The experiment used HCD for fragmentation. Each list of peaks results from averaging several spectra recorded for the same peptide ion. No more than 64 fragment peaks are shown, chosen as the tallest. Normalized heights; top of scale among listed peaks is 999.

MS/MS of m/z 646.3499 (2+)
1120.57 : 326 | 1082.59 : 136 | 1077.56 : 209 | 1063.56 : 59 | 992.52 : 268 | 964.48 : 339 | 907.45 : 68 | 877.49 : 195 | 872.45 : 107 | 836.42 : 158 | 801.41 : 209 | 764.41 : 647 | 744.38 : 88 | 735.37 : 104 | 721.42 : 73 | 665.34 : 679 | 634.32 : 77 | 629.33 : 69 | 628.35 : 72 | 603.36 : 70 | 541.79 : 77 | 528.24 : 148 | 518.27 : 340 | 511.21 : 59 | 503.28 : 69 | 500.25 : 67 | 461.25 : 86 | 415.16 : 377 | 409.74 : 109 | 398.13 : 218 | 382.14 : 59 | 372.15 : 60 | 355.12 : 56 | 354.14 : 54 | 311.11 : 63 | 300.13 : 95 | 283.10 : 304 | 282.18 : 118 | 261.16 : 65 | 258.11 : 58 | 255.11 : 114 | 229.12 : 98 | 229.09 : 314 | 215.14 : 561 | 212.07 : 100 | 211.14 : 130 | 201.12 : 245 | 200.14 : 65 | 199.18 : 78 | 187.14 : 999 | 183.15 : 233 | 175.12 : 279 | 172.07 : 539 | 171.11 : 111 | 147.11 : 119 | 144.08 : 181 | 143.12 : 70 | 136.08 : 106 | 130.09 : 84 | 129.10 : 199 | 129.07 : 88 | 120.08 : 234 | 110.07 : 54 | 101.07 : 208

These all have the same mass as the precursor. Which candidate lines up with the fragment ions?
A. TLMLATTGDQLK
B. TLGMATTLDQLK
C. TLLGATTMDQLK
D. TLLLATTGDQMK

Answer: C

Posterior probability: 99%
Peak annotations:
- 101.07: Q immonium
- 129.10: y1-H2O
- 130.09: y1-NH3
- 147.11: y1
- 187.14: a2
- 215.14: b2
- 503.28: y4
- 634.32: y5
- 735.37: y6
- 836.42: y7
- 907.45: y8
- 964.48: y9
- 1077.56: y10